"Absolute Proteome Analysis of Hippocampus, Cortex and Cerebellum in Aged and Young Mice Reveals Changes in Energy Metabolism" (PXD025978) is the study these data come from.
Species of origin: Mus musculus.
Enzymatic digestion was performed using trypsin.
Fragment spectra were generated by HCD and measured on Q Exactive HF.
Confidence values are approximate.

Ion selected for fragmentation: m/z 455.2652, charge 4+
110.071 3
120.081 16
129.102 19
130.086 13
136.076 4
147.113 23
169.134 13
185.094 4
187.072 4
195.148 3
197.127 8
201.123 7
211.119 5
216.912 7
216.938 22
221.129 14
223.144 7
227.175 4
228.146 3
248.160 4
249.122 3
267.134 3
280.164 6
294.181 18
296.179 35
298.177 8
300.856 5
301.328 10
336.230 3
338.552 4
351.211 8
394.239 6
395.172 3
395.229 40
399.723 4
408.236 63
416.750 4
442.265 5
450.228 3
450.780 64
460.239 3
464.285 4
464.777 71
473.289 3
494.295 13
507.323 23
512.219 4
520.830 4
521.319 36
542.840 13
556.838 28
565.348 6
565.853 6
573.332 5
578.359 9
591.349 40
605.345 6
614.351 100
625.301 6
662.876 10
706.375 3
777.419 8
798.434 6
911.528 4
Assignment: ARFGLRNIIADPVTFK
Confidence: 0.99
Mods: none
Molecular formula: C84H136N24O21
Calculated monoisotopic mass: 1817.0312 Da
Matched intensity: 72%
Bonds covered: 11 of 15
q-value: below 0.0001
Fragment ions:
m/z 147.11: y1 +K
m/z 294.18: y2 +F
m/z 395.23: y3 +T
m/z 494.30: y4 +V
m/z 591.35: y5 +P
m/z 296.18: y5²⁺
m/z 706.38: y6 +D
m/z 777.42: y7 +A
m/z 228.15: b2 +AR
m/z 351.21: b6²⁺
m/z 408.24: b7²⁺ +N
m/z 464.78: b8²⁺ +I
m/z 521.32: b9²⁺ +I
m/z 556.84: b10²⁺ +A
m/z 614.35: b11²⁺ +D
m/z 662.88: b12²⁺ +P
m/z 129.10: y1-H2O
m/z 130.09: y1-NH3
m/z 211.12: b2-NH3
m/z 798.43: b7-NH3
m/z 399.72: b7-NH3²⁺
m/z 911.53: b8-NH3
m/z 605.35: b11-H2O²⁺
m/z 169.13: internal-PV-CO
m/z 187.07: internal-AD
m/z 197.13: internal-PV
m/z 201.12: internal-VT
m/z 221.13: internal-TF-CO
m/z 227.18: internal-II
m/z 249.12: internal-TF
m/z 280.16: internal-PVT-H2O
m/z 298.18: internal-PVT
m/z 120.08: imm(F)